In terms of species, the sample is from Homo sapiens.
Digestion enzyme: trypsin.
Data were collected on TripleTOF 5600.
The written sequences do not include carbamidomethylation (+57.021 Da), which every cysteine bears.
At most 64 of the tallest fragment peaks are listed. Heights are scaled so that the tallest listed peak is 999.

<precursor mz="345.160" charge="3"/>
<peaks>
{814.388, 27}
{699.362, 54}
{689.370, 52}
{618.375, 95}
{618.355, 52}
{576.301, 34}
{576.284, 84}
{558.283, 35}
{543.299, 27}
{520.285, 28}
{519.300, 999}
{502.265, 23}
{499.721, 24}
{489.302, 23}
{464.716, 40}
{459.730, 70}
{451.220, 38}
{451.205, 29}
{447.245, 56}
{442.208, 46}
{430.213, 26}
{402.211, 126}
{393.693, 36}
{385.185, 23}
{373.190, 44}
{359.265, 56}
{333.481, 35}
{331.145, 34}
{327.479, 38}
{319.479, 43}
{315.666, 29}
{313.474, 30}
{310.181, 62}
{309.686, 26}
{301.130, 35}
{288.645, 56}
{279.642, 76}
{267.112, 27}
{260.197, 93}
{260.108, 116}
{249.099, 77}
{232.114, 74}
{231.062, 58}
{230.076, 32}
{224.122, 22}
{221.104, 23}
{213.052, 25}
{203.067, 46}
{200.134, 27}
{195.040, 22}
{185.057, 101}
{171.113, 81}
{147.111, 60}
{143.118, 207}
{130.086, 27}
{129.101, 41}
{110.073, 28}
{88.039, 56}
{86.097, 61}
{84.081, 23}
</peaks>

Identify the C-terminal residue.
Lysine [K].

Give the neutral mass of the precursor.
The m/z less the proton mass (1.00728), all multiplied by 3, is 1032.458 Da.

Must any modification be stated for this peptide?
No, none.

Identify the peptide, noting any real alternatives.
DDNLEHYK - secure

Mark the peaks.
84.081 -> K-NH3 immonium, 86.097 -> L/I immonium, 88.039 -> a1+, 110.073 -> H immonium, 130.086 -> y1-NH3+, 147.111 -> y1+, 203.067 -> a2+, 213.052 -> b2-H2O+, 224.122 -> y3++, 231.062 -> b2+, 279.642 -> y4-H2O++, 288.645 -> y4++, 310.181 -> y2+, 393.693 -> y6-NH3++, 402.211 -> y6++, 430.213 -> y3-NH3+, 447.245 -> y3+, 451.205 -> y7-NH3++, 459.730 -> y7++, 558.283 -> y4-H2O+, 576.284 -> y4+, 689.370 -> y5+

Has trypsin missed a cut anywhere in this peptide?
None.